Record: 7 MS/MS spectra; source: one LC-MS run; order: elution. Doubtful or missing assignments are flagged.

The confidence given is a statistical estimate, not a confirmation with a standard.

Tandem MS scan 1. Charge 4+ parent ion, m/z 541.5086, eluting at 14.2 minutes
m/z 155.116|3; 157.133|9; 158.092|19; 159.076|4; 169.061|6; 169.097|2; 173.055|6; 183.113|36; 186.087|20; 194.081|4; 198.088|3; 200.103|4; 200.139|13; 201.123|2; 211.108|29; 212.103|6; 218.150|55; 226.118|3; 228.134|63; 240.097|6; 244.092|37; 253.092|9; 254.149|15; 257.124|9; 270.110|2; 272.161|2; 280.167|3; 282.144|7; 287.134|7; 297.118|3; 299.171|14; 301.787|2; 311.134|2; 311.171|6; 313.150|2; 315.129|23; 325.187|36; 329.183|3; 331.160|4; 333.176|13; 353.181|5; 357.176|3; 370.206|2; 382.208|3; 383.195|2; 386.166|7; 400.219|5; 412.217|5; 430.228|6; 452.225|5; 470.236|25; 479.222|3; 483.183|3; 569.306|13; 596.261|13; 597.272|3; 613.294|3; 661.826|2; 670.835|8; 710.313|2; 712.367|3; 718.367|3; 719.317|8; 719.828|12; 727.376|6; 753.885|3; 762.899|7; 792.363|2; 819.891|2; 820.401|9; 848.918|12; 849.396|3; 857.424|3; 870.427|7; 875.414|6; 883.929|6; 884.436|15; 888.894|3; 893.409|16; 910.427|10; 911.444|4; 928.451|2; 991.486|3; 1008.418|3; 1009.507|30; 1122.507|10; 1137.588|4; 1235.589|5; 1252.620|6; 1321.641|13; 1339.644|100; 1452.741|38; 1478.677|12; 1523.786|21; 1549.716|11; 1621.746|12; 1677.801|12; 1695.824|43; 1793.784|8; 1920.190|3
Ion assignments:
218.150  y2
333.176  y3
470.236  y4
712.367  y6
1008.418  y8
1235.589  y10
719.317  y12(2+)
1621.746  y14
1793.784  y16
228.134  b2
299.171  b3
370.206  b4
613.294  b7
928.451  b10
201.123  y2-NH3
452.225  y4-H2O
1009.507  y9-H3PO4
1252.620  y11-H3PO4
1339.644  y12-H3PO4
710.313  y12-H2O(2+)
1452.741  y13-H3PO4
1523.786  y14-H3PO4
1695.824  y16-H3PO4
888.894  y16-NH3(2+)
883.929  y17-H3PO4(2+)
211.108  b2-NH3
282.144  b3-NH3
353.181  b4-NH3
596.261  b7-NH3
910.427  b10-H2O
1137.588  b12-H2O
569.306  b12-H2O(2+)
200.139  a2
158.092  internal NA-CO
173.055  internal GD
186.087  internal NA
200.103  internal AAG
244.092  internal EN
253.092  internal HD
254.149  internal AIS-H2O
257.124  internal NAA
272.161  internal AIS
313.150  internal SDK-H2O
315.129  internal AAGD
331.160  internal SDK
357.176  internal GDAI
430.228  internal SDKV
Interpretation: LNAAGDAISDKVS[Phospho]ENKHDAK - 95%
Calculated mass: 2162.0005 Da
Explained intensity: 67%
Bonds covered: 12 of 19

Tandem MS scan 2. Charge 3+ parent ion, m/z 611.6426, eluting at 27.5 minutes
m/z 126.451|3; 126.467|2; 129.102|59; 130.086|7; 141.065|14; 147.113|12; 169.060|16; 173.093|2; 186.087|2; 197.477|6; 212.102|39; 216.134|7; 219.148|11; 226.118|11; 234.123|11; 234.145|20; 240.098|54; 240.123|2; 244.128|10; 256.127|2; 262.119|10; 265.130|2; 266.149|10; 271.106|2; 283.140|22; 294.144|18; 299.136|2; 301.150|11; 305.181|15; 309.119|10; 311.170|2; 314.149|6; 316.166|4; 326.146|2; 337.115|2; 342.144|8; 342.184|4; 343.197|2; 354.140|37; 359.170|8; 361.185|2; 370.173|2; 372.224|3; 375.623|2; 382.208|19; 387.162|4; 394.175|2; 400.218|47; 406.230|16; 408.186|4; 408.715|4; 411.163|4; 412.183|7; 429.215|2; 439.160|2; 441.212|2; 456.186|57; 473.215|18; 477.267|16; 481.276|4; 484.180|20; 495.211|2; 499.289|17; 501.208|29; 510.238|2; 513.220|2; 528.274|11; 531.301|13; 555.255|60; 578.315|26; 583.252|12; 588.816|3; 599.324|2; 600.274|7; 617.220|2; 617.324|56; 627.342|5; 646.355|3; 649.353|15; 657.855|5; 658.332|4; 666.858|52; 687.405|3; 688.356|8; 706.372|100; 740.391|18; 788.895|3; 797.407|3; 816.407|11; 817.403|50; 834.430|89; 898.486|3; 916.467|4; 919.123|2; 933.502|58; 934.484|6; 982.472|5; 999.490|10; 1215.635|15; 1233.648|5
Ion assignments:
147.113  y1
234.145  y2
305.181  y3
406.230  y4
477.267  y5
578.315  y6
649.353  y7
706.372  y8
834.430  y9
933.502  y10
531.301  y11(2+)
588.816  y12(2+)
1233.648  y13
617.324  y13(2+)
666.858  y14(2+)
740.391  y15(2+)
797.407  y16(2+)
169.060  b2
240.098  b3
354.140  b4
501.208  b5
600.274  b6
999.490  b10
129.102  y1-H2O
130.086  y1-NH3
216.134  y2-H2O
688.356  y8-H2O
817.403  y9-NH3
408.715  y9-H2O(2+)
916.467  y10-NH3
1215.635  y13-H2O
657.855  y14-H2O(2+)
788.895  y16-NH3(2+)
337.115  b4-NH3
484.180  b5-NH3
583.252  b6-NH3
982.472  b10-NH3
141.065  a2
212.102  a3
326.146  a4
473.215  a5
173.093  internal AT
186.087  internal AN
234.123  internal NF-CO
244.128  internal DK
262.119  internal NF
301.150  internal GDK
343.197  internal DKV
361.185  internal NFV
400.218  internal VGDK
Interpretation: N[Ammonia-loss]AANFVGDKVQGATATASK - 65%; NAAN[Ammonia-loss]FVGDKVQGATATASK - 5%
The doubt is over which residue is modified.

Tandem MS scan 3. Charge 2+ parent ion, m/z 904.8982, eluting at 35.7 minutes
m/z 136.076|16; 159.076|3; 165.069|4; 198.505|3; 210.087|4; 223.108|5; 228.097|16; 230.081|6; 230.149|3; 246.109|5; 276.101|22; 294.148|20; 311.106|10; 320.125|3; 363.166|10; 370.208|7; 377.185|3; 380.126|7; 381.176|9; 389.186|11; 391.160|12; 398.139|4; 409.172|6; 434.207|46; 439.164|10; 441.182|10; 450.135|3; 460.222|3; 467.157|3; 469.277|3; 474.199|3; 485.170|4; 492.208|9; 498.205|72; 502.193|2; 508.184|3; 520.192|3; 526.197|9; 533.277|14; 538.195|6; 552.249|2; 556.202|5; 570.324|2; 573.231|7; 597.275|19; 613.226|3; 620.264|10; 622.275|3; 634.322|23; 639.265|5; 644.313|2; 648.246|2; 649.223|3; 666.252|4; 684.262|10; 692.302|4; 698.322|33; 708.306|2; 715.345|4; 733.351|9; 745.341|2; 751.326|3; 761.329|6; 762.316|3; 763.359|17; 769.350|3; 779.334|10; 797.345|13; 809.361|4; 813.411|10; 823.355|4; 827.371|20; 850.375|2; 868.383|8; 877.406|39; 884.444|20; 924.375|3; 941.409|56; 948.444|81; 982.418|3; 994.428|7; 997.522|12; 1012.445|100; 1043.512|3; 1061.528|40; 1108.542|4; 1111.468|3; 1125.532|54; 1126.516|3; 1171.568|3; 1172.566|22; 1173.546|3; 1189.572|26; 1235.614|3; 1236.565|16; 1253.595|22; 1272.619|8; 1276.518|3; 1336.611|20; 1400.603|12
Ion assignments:
441.182  y3
498.205  y4
597.275  y5
698.322  y6
827.371  y7
941.409  y8
1012.445  y9
1125.532  y10
1253.595  y11
1400.603  y12
159.076  b2
246.109  b3
409.172  b4
556.202  b5
684.262  b6
797.345  b7
868.383  b8
982.418  b9
1111.468  b10
809.361  y7-H2O
924.375  y8-NH3
994.428  y9-H2O
1236.565  y11-NH3
692.302  y12-NH3(2+)
228.097  b3-H2O
391.160  b4-H2O
492.208  b5-CH4SO
538.195  b5-H2O
620.264  b6-CH4SO
666.252  b6-H2O
733.351  b7-CH4SO
779.334  b7-H2O
850.375  b8-H2O
381.176  a4
769.350  a7
276.101  internal M[Oxidation]Q
311.106  internal YM[Oxidation]
380.126  internal SYM[Oxidation]-H2O
389.186  internal M[Oxidation]QL
398.139  internal SYM[Oxidation]
439.164  internal YM[Oxidation]Q
460.222  internal M[Oxidation]QLA
485.170  internal SSYM[Oxidation]
526.197  internal SYM[Oxidation]Q
552.249  internal YM[Oxidation]QL
136.076  immonium Y
Interpretation: ASSYM[Oxidation]QLANETVGMM[Dioxidation]K - 45%; ASSYM[Oxidation]QLANETVGM[Dioxidation]MK - 45%
The doubt is over which residue is modified.

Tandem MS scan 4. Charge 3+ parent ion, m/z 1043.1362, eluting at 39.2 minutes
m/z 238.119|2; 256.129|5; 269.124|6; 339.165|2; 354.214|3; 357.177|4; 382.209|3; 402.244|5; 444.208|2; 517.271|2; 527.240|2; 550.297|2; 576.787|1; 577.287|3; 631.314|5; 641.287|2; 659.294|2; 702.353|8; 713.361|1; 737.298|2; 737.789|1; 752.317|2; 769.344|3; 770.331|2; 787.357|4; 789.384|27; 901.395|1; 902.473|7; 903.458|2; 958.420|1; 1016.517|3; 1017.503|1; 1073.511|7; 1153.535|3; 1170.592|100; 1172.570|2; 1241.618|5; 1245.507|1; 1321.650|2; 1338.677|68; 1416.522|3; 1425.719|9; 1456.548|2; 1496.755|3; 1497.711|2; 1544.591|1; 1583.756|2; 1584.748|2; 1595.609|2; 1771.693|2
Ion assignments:
402.244  y3
517.271  y4
631.314  y5
702.353  y6
789.384  y7
902.473  y8
1016.517  y9
1170.592  y11
1241.618  y12
1338.677  y13
1425.719  y14
713.361  y14(2+)
1496.755  y15
1583.756  y16
256.129  b3
357.177  b4
444.208  b5
659.294  b7
787.357  b9
901.395  b10
958.420  b11
576.787  y11-H2O(2+)
577.287  y11-NH3(2+)
1321.650  y13-NH3
238.119  b3-H2O
339.165  b4-H2O
527.240  b6-H2O
641.287  b7-H2O
769.344  b9-H2O
770.331  b9-NH3
1771.693  b21-NH3
269.124  internal PGN
382.209  internal PGNL
550.297  internal PAPGNL
1584.748  y16 isotope
Interpretation: PSATSTNGANGNGNGN[Deamidated]GASASPAPGNLSANDNIR at M+1 - 30%; PSATSTNGANGNGN[Deamidated]GNGASASPAPGNLSANDNIR at M+1 - 30%; PSATSTNGANGN[Deamidated]GNGNGASASPAPGNLSANDNIR at M+1 - 25%

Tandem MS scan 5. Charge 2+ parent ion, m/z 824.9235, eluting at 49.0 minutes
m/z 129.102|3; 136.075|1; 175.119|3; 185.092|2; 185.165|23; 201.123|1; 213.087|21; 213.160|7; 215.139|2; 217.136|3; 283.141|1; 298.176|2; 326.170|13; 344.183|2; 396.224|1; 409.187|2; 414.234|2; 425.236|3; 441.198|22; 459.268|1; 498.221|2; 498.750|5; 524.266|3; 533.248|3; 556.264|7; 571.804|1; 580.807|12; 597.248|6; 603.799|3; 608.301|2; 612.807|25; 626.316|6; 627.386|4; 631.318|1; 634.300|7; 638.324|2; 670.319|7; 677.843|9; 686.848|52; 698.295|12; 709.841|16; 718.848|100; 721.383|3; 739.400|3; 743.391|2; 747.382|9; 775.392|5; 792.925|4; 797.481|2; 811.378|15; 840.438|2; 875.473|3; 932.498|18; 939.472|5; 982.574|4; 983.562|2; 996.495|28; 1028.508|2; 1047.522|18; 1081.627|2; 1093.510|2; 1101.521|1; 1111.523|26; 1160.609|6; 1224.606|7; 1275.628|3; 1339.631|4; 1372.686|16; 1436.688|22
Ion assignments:
175.119  y1
409.187  y3
597.248  y5
698.295  y6
811.378  y7
939.472  y8
996.495  y9
498.750  y9(2+)
1111.523  y10
556.264  y10(2+)
1224.606  y11
612.807  y11(2+)
1339.631  y12
670.319  y12(2+)
1436.688  y13
718.848  y13(2+)
775.392  y14(2+)
213.160  b2
425.236  b4
533.248  y5-CH4SO
634.300  y6-CH4SO
747.382  y7-CH4SO
875.473  y8-CH4SO
932.498  y9-CH4SO
1047.522  y10-CH4SO
1093.510  y10-H2O
524.266  y10-CH4SO(2+)
1160.609  y11-CH4SO
580.807  y11-CH4SO(2+)
603.799  y11-H2O(2+)
1275.628  y12-CH4SO
638.324  y12-CH4SO(2+)
1372.686  y13-CH4SO
686.848  y13-CH4SO(2+)
709.841  y13-H2O(2+)
743.391  y14-CH4SO(2+)
185.165  a2
792.925  prec-CH4SO(2+)
185.092  internal PD-CO
213.087  internal PD
215.139  internal LT
326.170  internal IPD
414.234  internal LN[Deamidated]GK
441.198  internal PDLN[Deamidated]
498.221  internal PDLN[Deamidated]G
626.316  internal PDLN[Deamidated]GK
Interpretation: VIPDLN[Deamidated]GKLTGMSM[Oxidation]R - 90%; VIPDLN[Deamidated]GKLTGM[Oxidation]SMR - 5%
The doubt is over which residue is modified.
Calculated mass: 1647.8324 Da
Explained intensity: 91%
Bonds covered: 12 of 14

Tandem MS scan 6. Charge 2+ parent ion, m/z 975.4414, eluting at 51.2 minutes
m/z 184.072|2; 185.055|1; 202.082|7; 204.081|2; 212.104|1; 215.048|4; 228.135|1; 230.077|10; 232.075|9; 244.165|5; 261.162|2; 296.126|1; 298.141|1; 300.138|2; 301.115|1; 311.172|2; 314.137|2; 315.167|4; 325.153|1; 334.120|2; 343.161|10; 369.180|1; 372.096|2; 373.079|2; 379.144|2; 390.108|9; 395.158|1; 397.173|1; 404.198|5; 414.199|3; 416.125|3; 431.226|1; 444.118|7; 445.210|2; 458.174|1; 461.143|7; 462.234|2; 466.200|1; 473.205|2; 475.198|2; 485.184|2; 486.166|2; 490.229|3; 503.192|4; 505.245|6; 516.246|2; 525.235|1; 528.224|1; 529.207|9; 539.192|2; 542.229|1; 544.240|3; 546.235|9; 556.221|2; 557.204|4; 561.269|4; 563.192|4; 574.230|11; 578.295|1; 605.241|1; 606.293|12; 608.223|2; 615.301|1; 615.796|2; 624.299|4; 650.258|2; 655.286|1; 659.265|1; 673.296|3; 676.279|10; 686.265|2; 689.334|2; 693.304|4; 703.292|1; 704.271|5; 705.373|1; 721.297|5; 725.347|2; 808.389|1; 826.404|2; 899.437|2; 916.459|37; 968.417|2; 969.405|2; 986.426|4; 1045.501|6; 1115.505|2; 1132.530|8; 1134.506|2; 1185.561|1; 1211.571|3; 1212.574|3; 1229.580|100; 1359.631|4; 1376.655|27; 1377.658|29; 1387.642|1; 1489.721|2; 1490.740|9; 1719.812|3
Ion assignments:
244.165  y2
404.198  y3
505.245  y4
606.293  y5
916.459  y8
1045.501  y9
1132.530  y10
1229.580  y11
615.301  y11(2+)
1376.655  y12
1489.721  y13
232.075  b2
461.143  b4
574.230  b5
721.297  b6
899.437  y8-NH3
1115.505  y10-NH3
1211.571  y11-H2O
1359.631  y12-NH3
444.118  b4-NH3
556.221  b5-H2O
557.204  b5-NH3
703.292  b6-H2O
704.271  b6-NH3
204.081  a2
546.235  a5
693.304  a6
202.082  internal N[Deamidated]N-CO
212.104  internal PN
228.135  internal NI
230.077  internal N[Deamidated]N
261.162  internal IF
296.126  internal PSE-H2O
311.172  internal PNV
314.137  internal PSE
315.167  internal NVT
343.161  internal N[Deamidated]NI
390.108  internal C[Carbamidomethyl]N[Deamidated]N
490.229  internal N[Deamidated]NIF
503.192  internal C[Carbamidomethyl]N[Deamidated]NI
525.235  internal PSEPN
624.299  internal PSEPNV
673.296  internal PNVTTC[Carbamidomethyl]
1212.574  y11-H2O isotope
1377.658  y12 isotope
Interpretation: AC[Carbamidomethyl]N[Deamidated]NIFPSEPNVTTC[Carbamidomethyl]PK - 70%; AC[Carbamidomethyl]NN[Deamidated]IFPSEPNVTTC[Carbamidomethyl]PK - 30%
The doubt is over which residue is modified.

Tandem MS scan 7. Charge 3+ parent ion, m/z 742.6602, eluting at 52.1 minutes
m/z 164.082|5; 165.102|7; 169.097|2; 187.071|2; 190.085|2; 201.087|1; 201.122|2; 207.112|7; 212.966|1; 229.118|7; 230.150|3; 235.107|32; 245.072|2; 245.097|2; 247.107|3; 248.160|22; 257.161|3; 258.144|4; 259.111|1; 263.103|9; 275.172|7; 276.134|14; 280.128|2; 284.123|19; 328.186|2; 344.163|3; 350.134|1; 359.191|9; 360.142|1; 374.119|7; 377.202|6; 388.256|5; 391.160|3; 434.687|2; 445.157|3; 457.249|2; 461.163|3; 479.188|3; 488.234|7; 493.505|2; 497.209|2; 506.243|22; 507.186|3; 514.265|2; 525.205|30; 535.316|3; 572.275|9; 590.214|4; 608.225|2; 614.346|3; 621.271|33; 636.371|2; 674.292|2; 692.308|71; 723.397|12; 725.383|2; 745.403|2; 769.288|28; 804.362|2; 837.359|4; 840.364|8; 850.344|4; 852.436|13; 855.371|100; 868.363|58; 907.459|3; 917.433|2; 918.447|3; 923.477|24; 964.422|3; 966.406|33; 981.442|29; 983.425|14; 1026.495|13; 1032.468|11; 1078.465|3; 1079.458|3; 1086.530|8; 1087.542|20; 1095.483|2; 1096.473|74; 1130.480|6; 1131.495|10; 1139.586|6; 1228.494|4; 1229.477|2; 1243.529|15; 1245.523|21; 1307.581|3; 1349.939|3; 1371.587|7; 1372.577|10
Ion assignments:
248.160  y2
377.202  y3
506.243  y4
621.271  y5
692.308  y6
855.371  y7
983.425  y8
1130.480  y9
1245.523  y10
525.205  b5
263.103  b5(2+)
769.288  b7
868.363  b8
434.687  b8(2+)
981.442  b9
1096.473  b10
1243.529  b11
1371.587  b12
230.150  y2-H2O
359.191  y3-H2O
488.234  y4-H2O
674.292  y6-H2O
837.359  y7-H2O
966.406  y8-NH3
1228.494  y10-NH3
507.186  b5-H2O
804.362  b8-CH4SO
850.344  b8-H2O
964.422  b9-NH3
1032.468  b10-CH4SO
1078.465  b10-H2O
1079.458  b10-NH3
497.209  a5
840.364  a8
187.071  internal AD
201.122  internal ID-CO
207.112  internal YA-CO
229.118  internal ID
235.107  internal YA
245.097  internal PM[Oxidation]
276.134  internal FQ
328.186  internal VID
344.163  internal PM[Oxidation]V
350.134  internal YAD
360.142  internal EET
374.119  internal DEE
391.160  internal DFQ
445.157  internal ADEE
457.249  internal PM[Oxidation]VI
572.275  internal PM[Oxidation]VID
Interpretation: N[Deamidated]GNTHPM[Oxidation]VIDFQYADEETK - 90%
Calculated mass: 2224.9583 Da
Explained intensity: 77%
Bonds covered: 12 of 18

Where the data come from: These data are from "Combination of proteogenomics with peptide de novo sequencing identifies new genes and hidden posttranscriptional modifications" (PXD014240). Sample from Sordaria macrospora. Experimental condition: strain: R19027 (wild type); genotype: wild type; genome: PRJNA391581; material: mycelium; time: 7 days; medium: BMM liquid medium; method: trypsin digestion, pH 8. The enzyme used for digestion was trypsin.